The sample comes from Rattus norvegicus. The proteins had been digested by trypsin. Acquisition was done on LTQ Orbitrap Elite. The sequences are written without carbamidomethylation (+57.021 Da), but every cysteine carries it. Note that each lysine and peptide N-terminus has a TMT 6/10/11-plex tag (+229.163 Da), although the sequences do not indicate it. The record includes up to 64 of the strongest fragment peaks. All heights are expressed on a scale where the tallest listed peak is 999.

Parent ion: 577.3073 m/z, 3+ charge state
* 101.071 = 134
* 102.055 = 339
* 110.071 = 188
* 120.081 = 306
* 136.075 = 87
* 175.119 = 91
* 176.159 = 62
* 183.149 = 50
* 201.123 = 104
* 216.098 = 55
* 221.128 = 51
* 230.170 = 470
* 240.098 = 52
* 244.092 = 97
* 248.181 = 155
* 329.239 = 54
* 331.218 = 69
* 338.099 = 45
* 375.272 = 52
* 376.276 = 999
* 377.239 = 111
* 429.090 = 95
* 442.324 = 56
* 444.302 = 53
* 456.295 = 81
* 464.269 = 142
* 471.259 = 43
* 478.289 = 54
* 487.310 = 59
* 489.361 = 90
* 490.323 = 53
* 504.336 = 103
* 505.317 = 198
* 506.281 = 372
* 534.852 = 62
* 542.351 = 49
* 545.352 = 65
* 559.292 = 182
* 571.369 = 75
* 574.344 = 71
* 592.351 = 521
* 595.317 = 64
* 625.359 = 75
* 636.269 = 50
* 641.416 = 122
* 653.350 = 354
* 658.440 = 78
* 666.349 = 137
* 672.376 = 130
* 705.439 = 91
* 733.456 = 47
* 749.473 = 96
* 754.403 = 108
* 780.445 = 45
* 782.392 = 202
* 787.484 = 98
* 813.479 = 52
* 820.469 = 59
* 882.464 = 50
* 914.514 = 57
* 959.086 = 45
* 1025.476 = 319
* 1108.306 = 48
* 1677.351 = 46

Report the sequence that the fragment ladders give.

A precursor at m/z 577.3073 with charge 3+ means a neutral mass of 1728.900 Da.

y ladder (C-terminus first), start = water + proton (19.018):
y1 376.276: +357.258 = K(+229.16)
y2 505.317: +129.041 = E
y3 592.351: +87.034 = S
y4 705.439: +113.088 = L/I
y5 820.469: +115.030 = D
Taking the last y ion from MH+ leaves 909.44 = a gap that this step does not resolve

Take a proton (1.007) as the start and read the b series from the N-terminus:
b1 377.239: +376.232 = F with the terminal +229.16
b2 506.281: +129.042 = E
b3 653.350: +147.069 = F
b4 782.392: +129.042 = E
b6 1025.476: +243.084 = a gap (could be D + Q, or E + N, or G + W, in either order)

From b 782.392, y 820.469 and the neutral mass: 128.05 = Q

FEFEQDLSEK is the matched peptide, and its calculated mass is 1728.898 Da. The ladders do not distinguish L from I.

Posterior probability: 0.99
Peak labels: y1 (376.276), y2 (505.317), y3 (592.351), y4 (705.439), y5 (820.469), b1 (377.239), b2 (506.281), b3 (653.350), b4 (782.392), b6 (1025.476), y2-H2O (487.310), y3-H2O (574.344), a2 (478.289), a3 (625.359), int(LS) (201.123), int(QD-CO) (216.098), int(QD) (244.092), immonium Q (101.071), immonium E (102.055), immonium F (120.081), whole tag (230.170)